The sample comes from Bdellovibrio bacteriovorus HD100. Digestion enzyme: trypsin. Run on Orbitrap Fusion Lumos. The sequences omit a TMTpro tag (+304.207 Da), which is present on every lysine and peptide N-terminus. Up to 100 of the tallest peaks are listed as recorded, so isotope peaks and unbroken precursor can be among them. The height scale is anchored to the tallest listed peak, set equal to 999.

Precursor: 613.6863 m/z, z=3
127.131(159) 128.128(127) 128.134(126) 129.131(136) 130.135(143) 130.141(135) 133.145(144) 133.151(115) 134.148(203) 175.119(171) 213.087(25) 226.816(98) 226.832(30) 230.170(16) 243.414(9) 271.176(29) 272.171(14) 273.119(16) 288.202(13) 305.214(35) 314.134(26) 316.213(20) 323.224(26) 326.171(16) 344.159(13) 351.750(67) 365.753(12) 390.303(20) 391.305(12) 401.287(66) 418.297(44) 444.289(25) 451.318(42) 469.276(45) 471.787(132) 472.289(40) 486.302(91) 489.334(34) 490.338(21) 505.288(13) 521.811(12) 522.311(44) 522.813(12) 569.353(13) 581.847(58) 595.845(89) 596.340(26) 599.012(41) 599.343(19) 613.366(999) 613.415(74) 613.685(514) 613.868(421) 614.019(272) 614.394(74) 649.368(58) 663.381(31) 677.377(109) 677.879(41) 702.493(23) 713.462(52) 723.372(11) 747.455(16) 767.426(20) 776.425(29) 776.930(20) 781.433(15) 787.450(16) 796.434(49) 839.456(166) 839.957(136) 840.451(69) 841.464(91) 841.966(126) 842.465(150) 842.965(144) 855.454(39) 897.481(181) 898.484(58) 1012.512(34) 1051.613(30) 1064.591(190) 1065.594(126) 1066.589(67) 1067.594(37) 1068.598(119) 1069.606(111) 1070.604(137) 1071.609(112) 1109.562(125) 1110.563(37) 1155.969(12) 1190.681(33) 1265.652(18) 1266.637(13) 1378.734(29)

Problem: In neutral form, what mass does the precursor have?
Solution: It comes to 1838.037 Da, via (m/z − 1.00728) × 3.

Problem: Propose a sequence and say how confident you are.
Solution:
* RLGVPDTFYPTLR: 0.99

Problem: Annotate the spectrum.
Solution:
613.685,p^3
614.019,p^3+i
134.148,reporter
897.481,y(7)
175.119,y(1)
127.131,reporter
133.145,reporter
130.135,reporter
129.131,reporter
130.141,reporter
471.787,b(6)^2
128.128,reporter
128.134,reporter
1109.562,y(9)
133.151,reporter
677.377,b(9)^2
486.302,y(4)
595.845,b(8)^2
898.484,y(7)+i
649.368,y(5)
713.462,b(4)-NH3
796.434,y(6)
469.276,y(4)-NH3
522.311,b(7)^2
677.879,b(9)^2+i
472.289,b(6)^2+i
1110.563,y(9)+i
305.214,whole tag
1012.512,y(8)
1190.681,b(8)
776.425,b(11)^2
1378.734,y(12)
271.176,y(2)-NH3
314.134,int(PDT)
213.087,int(PD)
776.930,b(11)^2+i
767.426,b(11)-H2O^2
316.213,b(3)^2
1265.652,y(11)
288.202,y(2)
522.813,b(7)^2+i

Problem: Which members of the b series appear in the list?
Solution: b3, b6, b7, b8, b9 and b11.

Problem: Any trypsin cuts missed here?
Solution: Missed sites: 1, after R1.